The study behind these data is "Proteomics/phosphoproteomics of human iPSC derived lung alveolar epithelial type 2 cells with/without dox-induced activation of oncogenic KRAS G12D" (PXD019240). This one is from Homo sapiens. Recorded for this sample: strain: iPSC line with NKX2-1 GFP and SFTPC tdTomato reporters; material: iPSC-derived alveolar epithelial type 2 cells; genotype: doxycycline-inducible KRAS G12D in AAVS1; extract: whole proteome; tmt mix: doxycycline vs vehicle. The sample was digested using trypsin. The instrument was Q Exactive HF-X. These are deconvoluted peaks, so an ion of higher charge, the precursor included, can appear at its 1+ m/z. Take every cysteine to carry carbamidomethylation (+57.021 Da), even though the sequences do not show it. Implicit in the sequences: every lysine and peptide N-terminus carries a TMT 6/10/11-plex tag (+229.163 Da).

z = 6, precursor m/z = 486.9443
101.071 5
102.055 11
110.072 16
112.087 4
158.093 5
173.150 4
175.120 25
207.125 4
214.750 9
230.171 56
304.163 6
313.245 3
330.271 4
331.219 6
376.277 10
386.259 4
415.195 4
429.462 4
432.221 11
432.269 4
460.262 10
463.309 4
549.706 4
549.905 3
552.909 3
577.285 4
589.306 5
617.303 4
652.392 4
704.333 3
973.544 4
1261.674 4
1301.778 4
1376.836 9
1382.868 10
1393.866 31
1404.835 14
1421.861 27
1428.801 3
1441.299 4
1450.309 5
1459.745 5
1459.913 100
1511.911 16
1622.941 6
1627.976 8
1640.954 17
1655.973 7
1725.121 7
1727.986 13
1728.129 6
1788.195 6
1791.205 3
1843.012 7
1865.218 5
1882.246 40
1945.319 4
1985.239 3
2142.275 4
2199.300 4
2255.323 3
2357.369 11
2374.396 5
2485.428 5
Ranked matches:
1. RPRPPCAKPHKEGTGQQER: 99%
Formula: C116[13C]12H213N38[15N]3O34S
Mass error: -0.4 ppm
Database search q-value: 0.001
Protein's organism: Homo sapiens
Measured neutral mass: 2915.622 Da
Fragment annotation: 230.171 (intact tag), 1393.866 (a8), 1421.861 (b8), 175.120 (y1), 110.072 (H immonium), 1404.835 (b8-NH3), 2357.369 (b15), 432.221 (y3), 102.055 (E immonium), 1627.976 (a10), 1655.973 (b10), 304.163 (y2), 158.093 (y1-NH3), 101.071 (Q immonium), 2485.428 (b16), 112.087 (R-NH3 immonium), 415.195 (y3-NH3), 617.303 (y5), 1261.674 (y9), 2199.300 (b13), 2142.275 (b12)